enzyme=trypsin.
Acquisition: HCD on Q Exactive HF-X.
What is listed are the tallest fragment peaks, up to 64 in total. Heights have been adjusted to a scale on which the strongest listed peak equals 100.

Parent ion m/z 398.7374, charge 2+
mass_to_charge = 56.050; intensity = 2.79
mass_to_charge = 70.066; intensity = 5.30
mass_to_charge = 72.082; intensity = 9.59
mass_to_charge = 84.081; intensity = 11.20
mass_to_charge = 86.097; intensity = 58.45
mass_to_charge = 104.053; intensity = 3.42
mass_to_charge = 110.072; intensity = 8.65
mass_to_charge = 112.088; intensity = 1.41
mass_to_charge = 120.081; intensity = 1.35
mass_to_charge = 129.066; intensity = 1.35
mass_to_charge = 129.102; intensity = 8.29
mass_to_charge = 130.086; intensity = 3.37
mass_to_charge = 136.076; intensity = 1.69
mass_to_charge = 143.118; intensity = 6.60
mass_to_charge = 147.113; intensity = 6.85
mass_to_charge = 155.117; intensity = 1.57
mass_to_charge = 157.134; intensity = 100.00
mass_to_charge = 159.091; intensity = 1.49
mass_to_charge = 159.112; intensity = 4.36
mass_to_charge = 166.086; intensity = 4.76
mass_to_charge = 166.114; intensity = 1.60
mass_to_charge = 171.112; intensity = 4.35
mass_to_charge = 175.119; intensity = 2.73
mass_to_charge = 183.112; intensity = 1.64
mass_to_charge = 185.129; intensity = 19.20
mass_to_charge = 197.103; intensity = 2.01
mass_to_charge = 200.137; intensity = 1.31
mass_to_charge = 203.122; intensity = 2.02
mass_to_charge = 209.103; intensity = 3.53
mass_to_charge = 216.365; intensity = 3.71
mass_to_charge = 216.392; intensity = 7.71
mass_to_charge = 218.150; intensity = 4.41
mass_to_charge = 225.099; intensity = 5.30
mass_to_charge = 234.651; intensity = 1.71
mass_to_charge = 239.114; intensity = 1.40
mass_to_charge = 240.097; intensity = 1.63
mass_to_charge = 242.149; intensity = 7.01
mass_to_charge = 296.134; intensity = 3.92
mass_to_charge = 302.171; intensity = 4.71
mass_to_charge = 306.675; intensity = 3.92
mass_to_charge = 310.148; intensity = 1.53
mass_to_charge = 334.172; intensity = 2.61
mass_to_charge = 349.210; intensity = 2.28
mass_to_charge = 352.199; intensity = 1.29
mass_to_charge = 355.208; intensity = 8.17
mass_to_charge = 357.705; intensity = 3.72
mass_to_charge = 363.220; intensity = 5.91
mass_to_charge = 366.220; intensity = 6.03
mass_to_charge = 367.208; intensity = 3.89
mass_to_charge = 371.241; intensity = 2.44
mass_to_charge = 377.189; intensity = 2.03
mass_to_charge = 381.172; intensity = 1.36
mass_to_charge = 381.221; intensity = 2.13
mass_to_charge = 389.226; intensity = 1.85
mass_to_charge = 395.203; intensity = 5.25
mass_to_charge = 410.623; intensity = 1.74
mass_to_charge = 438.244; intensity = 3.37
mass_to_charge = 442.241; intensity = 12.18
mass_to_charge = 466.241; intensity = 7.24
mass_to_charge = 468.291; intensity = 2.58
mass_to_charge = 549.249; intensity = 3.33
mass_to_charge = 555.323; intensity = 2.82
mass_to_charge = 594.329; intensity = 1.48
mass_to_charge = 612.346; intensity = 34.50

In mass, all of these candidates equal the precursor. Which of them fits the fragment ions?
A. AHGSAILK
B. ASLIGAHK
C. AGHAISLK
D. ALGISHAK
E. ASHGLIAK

Final answer: D, ALGISHAK.

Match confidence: 99%
Assignments: 84.081 = imm. K-NH3, 86.097 = imm. L/I, 110.072 = imm. H, 129.102 = y1-H2O, 130.086 = y1-NH3, 143.118 = internal-LG-CO, 147.113 = y1, 157.134 = a2, 171.112 = internal-LG, 185.129 = b2, 197.103 = internal-SH-CO, 200.137 = y2-H2O, 209.103 = internal-HA, 218.150 = y2, 225.099 = internal-SH, 242.149 = b3, 296.134 = internal-SHA, 306.675 = y6++, 355.208 = y3, 363.220 = y7++, 395.203 = internal-GISH, 442.241 = y4, 555.323 = y5, 594.329 = y6-H2O, 612.346 = y6